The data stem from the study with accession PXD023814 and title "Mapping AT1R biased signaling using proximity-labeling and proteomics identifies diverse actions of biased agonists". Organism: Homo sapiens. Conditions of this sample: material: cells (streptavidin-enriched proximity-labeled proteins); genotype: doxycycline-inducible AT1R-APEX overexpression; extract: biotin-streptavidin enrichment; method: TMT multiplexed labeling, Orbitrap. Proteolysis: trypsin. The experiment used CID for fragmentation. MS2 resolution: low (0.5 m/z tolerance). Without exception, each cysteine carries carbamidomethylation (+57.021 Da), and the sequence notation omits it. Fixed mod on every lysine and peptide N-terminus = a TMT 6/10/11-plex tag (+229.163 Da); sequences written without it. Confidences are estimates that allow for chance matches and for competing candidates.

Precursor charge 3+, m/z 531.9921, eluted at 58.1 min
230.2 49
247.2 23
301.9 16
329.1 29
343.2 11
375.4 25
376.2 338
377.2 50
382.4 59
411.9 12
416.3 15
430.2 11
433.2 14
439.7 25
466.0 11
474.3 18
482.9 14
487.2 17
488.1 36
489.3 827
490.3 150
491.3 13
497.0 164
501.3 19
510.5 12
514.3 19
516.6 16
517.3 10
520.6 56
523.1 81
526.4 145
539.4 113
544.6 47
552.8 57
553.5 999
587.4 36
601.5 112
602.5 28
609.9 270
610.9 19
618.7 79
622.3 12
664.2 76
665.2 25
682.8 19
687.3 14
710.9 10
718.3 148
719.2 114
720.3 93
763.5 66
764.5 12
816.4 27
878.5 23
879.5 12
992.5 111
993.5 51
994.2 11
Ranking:
1. SLAYVDNILK (confident, 99%)
Modifications: only the fixed ones
Formula: C68[13C]8H126N14[15N]2O20
Error: +0.1 ppm
Cleavages seen: 6 of 9
Protein: Serine/threonine-protein kinase N2 (PKN2, Q16513)
Location: 78-87
Species: Homo sapiens
Precursor neutral mass: 1592.954 Da
What each peak is:
* 376.2 = y1
* 377.2 = y1 isotope
* 382.4 = b5++
* 439.7 = b6++
* 489.3 = y2
* 490.3 = y2 isotope
* 497.0 = b7++
* 553.5 = b8++
* 609.9 = b9++
* 664.2 = b4
* 665.2 = b4 isotope
* 763.5 = b5
* 764.5 = b5 isotope
* 878.5 = b6
* 879.5 = b6 isotope
* 992.5 = b7
* 993.5 = b7 isotope